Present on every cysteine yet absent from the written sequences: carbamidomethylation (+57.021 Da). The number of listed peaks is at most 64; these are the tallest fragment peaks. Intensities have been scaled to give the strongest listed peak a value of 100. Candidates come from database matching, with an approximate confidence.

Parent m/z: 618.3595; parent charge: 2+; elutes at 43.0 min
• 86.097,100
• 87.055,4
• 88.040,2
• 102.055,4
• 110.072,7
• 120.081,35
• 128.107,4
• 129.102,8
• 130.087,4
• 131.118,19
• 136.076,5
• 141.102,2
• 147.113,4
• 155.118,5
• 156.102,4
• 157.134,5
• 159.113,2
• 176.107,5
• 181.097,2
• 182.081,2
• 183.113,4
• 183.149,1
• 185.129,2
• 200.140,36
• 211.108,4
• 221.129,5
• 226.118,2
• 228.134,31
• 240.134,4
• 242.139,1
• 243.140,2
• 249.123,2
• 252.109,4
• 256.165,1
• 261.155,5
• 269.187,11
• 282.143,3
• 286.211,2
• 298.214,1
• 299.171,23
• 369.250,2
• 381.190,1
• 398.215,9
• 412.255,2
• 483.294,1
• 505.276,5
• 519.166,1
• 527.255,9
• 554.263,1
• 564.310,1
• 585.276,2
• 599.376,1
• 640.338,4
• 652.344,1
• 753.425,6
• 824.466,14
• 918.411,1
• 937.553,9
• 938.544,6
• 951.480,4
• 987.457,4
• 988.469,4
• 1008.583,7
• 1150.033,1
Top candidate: NLAIALIEHNK, confident
Theoretical neutral mass: 1234.7034 Da; Precursor mass error: +0.9 ppm; Explained intensity: 67%; Cleavages seen: 9 of 10; Protein match: Large ribosomal subunit protein bL17 (rplQ, P56042); Location: 23-33; Measured neutral mass: 1234.704 Da; Stretches of unproven order: N1-L2
Assignments:
147.113  y1
261.155  y2
398.215  y3
527.255  y4
640.338  y5
753.425  y6
824.466  y7
937.553  y8
1008.583  y9
228.134  b2
299.171  b3
412.255  b4
483.294  b5
129.102  y1-H2O
130.087  y1-NH3
381.190  y3-NH3
211.108  b2-NH3
282.143  b3-NH3
87.055  a1
200.140  a2
157.134  internal LA-CO
185.129  internal LA
252.109  internal HN
256.165  internal AIA
298.214  internal LAI
369.250  internal LAIA
86.097  Imm-L/I
102.055  Imm-E
110.072  Imm-H

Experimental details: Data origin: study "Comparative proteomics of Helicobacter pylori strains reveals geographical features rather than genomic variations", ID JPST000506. Sample conditions: organism: Helicobacter pylori. Protein cleavage by trypsin.